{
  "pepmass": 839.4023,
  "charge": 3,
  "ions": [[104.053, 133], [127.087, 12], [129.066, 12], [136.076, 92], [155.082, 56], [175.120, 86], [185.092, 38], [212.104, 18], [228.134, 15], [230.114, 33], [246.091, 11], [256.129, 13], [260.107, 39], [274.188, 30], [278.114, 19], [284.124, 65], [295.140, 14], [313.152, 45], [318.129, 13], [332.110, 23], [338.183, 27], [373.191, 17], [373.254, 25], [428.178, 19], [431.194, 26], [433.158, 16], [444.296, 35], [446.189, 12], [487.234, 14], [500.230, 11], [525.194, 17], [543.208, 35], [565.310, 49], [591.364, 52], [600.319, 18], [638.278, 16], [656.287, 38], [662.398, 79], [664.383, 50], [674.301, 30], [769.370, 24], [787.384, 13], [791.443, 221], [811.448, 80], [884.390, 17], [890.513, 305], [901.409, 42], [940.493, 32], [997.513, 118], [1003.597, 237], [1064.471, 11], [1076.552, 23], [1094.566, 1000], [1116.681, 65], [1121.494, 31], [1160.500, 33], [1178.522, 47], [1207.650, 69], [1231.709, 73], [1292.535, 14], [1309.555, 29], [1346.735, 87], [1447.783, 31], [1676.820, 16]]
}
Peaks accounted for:
175.120 → y_1 +R
338.183 → y_2 +Y
565.310 → y_4 +NL
664.383 → y_5 +V
811.448 → y_6 +F
940.493 → y_7 +E
997.513 → y_8 +G
1094.566 → y_9 +P
1207.650 → y_10 +L
260.107 → b_2 +MQ
373.191 → b_3 +L
487.234 → b_4 +N
600.319 → b_5 +L
901.409 → b_8 +DGE
1064.471 → b_9 +Y
1121.494 → b_10 +G
1178.522 → b_11 +G
1309.555 → b_12 +M
1076.552 → y_9-H2O
884.390 → b_8-NH3
1160.500 → b_11-H2O
1292.535 → b_12-NH3
127.087 → internal PG-CO
155.082 → internal PG
228.134 → internal LN
246.091 → internal GGM
278.114 → internal YGG
284.124 → internal PGE
431.194 → internal PGEF
104.053 → Imm-M
136.076 → Imm-Y
Shortlist: {"MQLNLDGEYGGMLPGEFVNLYR": 0.99}
Molecular formula: C112H170N28O34S2 | Theoretical neutral mass: 2515.1876 Da | Precursor mass error: -1.0 ppm | Bonds covered: 17 of 21 | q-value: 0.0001 | Precursor neutral mass: 2515.185 Da | Order taken from the database: M1-Q2, D6-E8, N19-L20

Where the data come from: The sample derives from Bacillus subtilis subsp. subtilis str. 168. The sample: strain: 168. The enzyme used for digestion was trypsin. Measurements were performed with Q Exactive as the instrument.